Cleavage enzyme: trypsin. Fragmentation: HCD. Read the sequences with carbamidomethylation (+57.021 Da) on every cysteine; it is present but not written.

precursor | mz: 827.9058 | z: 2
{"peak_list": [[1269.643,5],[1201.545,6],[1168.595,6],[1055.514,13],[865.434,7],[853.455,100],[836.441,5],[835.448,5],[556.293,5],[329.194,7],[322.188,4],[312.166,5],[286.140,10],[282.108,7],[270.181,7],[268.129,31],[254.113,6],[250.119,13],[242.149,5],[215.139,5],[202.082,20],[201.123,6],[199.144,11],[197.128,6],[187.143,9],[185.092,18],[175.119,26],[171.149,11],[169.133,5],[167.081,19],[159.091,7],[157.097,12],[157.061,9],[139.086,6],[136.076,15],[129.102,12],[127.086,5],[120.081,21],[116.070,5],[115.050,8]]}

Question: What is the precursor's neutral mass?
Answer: In daltons, 1653.797, from (m/z − 1.00728) × 2.

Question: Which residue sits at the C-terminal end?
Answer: Arginine, symbol R.

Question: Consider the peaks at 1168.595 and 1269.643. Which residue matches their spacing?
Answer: The match is threonine (T): gap 101.048, residue mass 101.048.

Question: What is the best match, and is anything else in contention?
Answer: SNPSTLSDPSLSFFR, probability 0.99

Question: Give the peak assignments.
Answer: 120.081 Imm-F; 157.097 PS-28 internal; 167.081 PS-18 internal; 175.119 y1; 185.092 PS internal; 187.143 TL-28 internal; 197.128 TL-18 internal; 201.123 LS internal; 202.082 b2; 215.139 TL internal; 268.129 PST-18 internal; 282.108 b3-17; 286.140 PST internal; 322.188 y2; 556.293 y4; 835.448 y7-18; 853.455 y7; 1055.514 y9; 1168.595 y10; 1269.643 y11

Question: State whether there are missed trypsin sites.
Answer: It has none.

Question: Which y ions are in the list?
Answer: y1, y2, y4, y7, y9, y10 and y11.

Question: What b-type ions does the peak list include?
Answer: b2.